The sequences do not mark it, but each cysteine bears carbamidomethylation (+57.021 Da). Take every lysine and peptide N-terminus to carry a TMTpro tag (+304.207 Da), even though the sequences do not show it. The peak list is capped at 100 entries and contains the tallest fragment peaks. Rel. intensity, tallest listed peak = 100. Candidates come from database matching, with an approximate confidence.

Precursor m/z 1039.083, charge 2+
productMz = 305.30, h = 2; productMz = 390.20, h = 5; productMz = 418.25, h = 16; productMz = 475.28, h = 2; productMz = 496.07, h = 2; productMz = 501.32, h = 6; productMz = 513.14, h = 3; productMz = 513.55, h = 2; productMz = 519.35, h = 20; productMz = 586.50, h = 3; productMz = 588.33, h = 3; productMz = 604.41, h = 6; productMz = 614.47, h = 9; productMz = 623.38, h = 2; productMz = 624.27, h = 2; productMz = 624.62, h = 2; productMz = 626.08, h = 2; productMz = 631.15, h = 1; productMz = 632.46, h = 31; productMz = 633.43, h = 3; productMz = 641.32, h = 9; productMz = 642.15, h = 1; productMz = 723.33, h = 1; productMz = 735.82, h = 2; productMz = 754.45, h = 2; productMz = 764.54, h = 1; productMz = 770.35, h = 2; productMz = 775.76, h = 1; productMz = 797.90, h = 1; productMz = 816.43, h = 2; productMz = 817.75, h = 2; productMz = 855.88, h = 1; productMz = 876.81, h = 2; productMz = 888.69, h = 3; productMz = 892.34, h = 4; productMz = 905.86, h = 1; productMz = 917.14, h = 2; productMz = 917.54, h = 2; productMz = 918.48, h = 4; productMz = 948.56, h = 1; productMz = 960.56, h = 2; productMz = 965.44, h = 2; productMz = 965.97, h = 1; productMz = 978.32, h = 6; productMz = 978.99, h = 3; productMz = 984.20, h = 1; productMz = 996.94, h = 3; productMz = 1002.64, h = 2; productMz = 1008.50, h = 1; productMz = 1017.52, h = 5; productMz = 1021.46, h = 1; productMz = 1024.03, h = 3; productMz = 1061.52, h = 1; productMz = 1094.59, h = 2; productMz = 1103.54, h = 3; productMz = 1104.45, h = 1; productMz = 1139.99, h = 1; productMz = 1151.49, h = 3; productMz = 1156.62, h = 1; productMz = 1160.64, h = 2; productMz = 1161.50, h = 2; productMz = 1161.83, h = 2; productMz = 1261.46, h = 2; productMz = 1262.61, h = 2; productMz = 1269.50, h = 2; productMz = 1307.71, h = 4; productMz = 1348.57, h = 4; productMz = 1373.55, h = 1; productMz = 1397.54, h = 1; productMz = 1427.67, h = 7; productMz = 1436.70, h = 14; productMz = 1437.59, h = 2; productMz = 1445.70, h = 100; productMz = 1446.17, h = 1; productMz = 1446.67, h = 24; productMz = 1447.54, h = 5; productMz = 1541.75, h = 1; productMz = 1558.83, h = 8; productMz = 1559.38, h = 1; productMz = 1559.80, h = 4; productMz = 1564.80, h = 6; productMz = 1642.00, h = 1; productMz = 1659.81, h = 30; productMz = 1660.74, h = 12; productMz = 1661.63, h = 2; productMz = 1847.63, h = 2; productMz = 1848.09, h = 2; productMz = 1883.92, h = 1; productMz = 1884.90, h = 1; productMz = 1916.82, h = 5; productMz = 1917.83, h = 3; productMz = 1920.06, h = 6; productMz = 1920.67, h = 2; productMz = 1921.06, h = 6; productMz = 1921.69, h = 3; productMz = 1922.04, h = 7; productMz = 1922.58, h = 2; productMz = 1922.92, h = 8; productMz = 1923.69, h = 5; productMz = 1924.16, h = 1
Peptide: ITLPSGTSVFEQPAGLR (99%)
Mods: only the fixed ones | Calculated monoisotopic mass: 2076.1540 Da | Share of listed intensity explained: 61% | Protein match: phospholipase C (KY5_5660, A0A291QGJ5) | Location: 84-100 | Taxon: Streptomyces formicae | Precursor neutral mass: 2076.151 Da
Assigned peaks:
- a1, 390.20
- b1, 418.25
- b2-H2O, 501.32
- y5, 513.14
- b2, 519.35
- a3, 604.41
- b3-H2O, 614.47
- b3, 632.46
- b3 isotope, 633.43
- y6, 641.32
- y6 isotope, 642.15
- y7, 770.35
- b5, 816.43
- y8, 917.54
- y10, 1103.54
- y10 isotope, 1104.45
- b9, 1160.64
- b10, 1307.71
- y13, 1348.57
- y14-H2O, 1427.67
- b11, 1436.70
- b11 isotope, 1437.59
- y14, 1445.70
- y15, 1558.83
- b12, 1564.80
- y16, 1659.81
- y16 isotope, 1660.74

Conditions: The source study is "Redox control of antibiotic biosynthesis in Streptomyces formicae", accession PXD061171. Species: Streptomyces formicae. Experimental condition: material: whole-cell biomass; medium: SFM agar; time: 5 days growth. Proteins were proteolysed with trypsin. Peptides were fragmented with CID and the spectra were recorded on Orbitrap Eclipse. Fragment masses are of low resolution, good to about 0.5 m/z.